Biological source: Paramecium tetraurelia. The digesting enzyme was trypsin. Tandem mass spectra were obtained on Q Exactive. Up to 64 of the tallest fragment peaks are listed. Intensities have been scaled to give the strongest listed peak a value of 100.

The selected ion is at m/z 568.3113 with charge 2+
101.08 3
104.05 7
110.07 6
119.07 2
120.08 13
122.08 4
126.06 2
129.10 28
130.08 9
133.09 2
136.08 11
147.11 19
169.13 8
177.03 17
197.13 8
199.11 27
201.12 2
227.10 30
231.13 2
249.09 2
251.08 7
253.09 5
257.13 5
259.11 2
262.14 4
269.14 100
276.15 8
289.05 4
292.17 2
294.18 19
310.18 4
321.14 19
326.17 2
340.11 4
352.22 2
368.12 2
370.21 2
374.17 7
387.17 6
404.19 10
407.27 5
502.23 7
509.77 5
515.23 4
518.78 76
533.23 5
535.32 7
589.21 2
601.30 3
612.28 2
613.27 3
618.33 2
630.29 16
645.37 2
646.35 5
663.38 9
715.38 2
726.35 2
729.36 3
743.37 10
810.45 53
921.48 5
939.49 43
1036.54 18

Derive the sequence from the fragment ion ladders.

A precursor at m/z 568.3113 with charge 2+ means a neutral mass of 1134.608 Da.

From the C-terminus, the y series, with water plus one proton (19.018) as its origin:
y1 147.11: +128.09 = K
y2 294.18: +147.07 = F
y3 407.27: +113.09 = L/I
y4 535.32: +128.05 = Q
y5 663.38: +128.06 = Q
y6 810.45: +147.07 = F
y7 939.49: +129.04 = E
y8 1036.54: +97.05 = P
Beyond the last y ion, up to the whole peptide (MH+): 99.08 = V

From the N-terminus, the b series, with one proton (1.007) as its origin:
b2 197.13: +196.12 = possibly P + V
b3 326.17: +129.04 = E
b5 601.30: +275.13 = possibly F + Q, or K + M(+15.99)
b6 729.36: +128.06 = Q
Step from the last b ion to MH+ less water: 388.24 = a gap (residues unknown)

The matching peptide is VPEFQQIFK; 1134.607 Da is its calculated mass. The steps do not tell L from I, so the letters chosen there are not shown by the ladders.

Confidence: 0.99
Fragment annotation:
| m/z | ion |
|---|---|
| 147.11 | y1 |
| 294.18 | y2 |
| 407.27 | y3 |
| 535.32 | y4 |
| 663.38 | y5 |
| 810.45 | y6 |
| 939.49 | y7 |
| 1036.54 | y8 |
| 518.78 | y8^2 |
| 197.13 | b2 |
| 326.17 | b3 |
| 601.30 | b5 |
| 729.36 | b6 |
| 129.10 | y1-H2O |
| 921.48 | y7-H2O |
| 509.77 | y8-H2O^2 |
| 169.13 | a2 |
| 199.11 | internal PE-CO |
| 227.10 | internal PE |
| 257.13 | internal QQ |
| 370.21 | internal QQI |
| 374.17 | internal PEF |
| 404.19 | internal FQQ |
| 502.23 | internal PEFQ |
| 533.23 | internal EFQQ |
| 630.29 | internal PEFQQ |
| 743.37 | internal PEFQQI |
| 120.08 | imm(F) |